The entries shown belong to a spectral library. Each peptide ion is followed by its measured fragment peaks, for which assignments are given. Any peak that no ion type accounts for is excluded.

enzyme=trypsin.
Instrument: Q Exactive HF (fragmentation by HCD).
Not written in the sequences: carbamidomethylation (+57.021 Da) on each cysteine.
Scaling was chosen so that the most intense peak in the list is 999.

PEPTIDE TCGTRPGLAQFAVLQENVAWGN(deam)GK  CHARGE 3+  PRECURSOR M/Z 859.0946
- 120.081/911 [imm F]
- 129.102/207 [y1-H2O]
- 130.086/70 [y1-NH3]
- 143.118/90 [int GL-CO]
- 147.113/131 [y1]
- 159.091/112 [imm W]
- 171.112/81 [int GL]
- 185.165/101 [int VL-CO]
- 186.123/85 [y2-H2O]
- 200.103/90 [int AQ]
- 204.134/475 [y2]
- 213.160/73 [int VL]
- 214.118/66 [int NV]
- 219.112/133 [int FA]
- 234.091/81 [a2]
- 242.149/234 [int LQ]
- 258.110/90 [int QE]
- 262.085/260 [b2]
- 268.166/70 [int PGL]
- 276.134/62 [int QF]
- 318.181/73 [int FAV]
- 319.160/305 [y3]
- 347.172/95 [int AQF]
- 358.171/91 [y7-NH3++]
- 371.192/70 [int LQE]
- 376.182/839 [y4]
- 457.730/104 [b9++]
- 467.258/82 [int PGLAQ]
- 512.752/111 [b10-H2O++]
- 521.758/884 [b10++]
- 543.255/100 [y10-H2O++]
- 562.262/859 [y5]
- 576.254/253 [b5]
- 586.285/140 [b11-H2O++]
- 595.292/740 [b11++]
- 600.283/64 [y11-NH3++]
- 608.801/75 [y11++]
- 621.806/210 [b12-H2O++]
- 622.304/216 [b12-H2O++ iso1]
- 630.811/999 [b12++]
- 633.298/784 [y6]
- 671.335/78 [b13-H2O++]
- 680.345/318 [b13++]
- 732.367/193 [y7]
- 736.885/64 [b14++]
- 815.423/87 [a8]
- 843.413/174 [b8]
- 846.411/448 [y8]
- 886.452/94 [a9]
- 914.450/425 [b9]
- 957.440/123 [y9-H2O]
- 971.992/71 [b18++]
- 975.451/623 [y9]
- 1014.509/138 [a10]
- 1042.509/737 [b10]
- 1085.501/119 [y10-H2O]
- 1086.485/395 [y10-NH3]
- 1103.510/518 [y10]
- 1161.582/130 [a11]
- 1189.578/180 [b11]
- 1199.577/62 [y11-NH3]
- 1216.597/618 [y11]
- 1232.621/185 [a12]
- 1260.613/457 [b12]
- 1315.661/268 [y12]
- 1331.687/241 [a13]
- 1359.684/466 [b13]
- 1386.699/122 [y13]
- 1444.778/91 [a14]
- 1472.767/217 [b14]
Certainty: 99%